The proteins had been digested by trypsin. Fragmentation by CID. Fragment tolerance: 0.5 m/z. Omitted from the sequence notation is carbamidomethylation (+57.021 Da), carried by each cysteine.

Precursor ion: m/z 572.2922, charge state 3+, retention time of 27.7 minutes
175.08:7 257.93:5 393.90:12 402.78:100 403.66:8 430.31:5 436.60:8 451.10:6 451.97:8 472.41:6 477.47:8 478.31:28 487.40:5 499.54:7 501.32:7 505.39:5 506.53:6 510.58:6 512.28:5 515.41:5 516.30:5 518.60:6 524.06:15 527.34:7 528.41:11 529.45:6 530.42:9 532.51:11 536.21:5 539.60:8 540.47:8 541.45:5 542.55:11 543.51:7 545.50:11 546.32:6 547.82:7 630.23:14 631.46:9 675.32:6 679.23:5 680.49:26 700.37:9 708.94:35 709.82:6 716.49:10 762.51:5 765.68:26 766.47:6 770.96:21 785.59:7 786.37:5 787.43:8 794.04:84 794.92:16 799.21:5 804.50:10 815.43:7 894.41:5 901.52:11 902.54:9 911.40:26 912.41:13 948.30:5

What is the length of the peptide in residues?
Peptide length = 15 residues.

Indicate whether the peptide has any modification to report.
No modifications to list.

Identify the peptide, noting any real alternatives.
KGLGPSQQDPNRFDR (0.99)

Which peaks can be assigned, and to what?
175.08: y1; 402.78: y6 2+; 680.49: y11 2+; 708.94: y12 2+; 765.68: y13 2+; 770.96: b14 2+; 787.43: y6-NH3; 794.04: y14 2+; 804.50: y6; 911.40: b9; 912.41: b9 13C

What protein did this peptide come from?
Transient receptor potential cation channel subfamily V member 2 (Trpv2, Q9WTR1, Mus musculus), residues 58 to 72.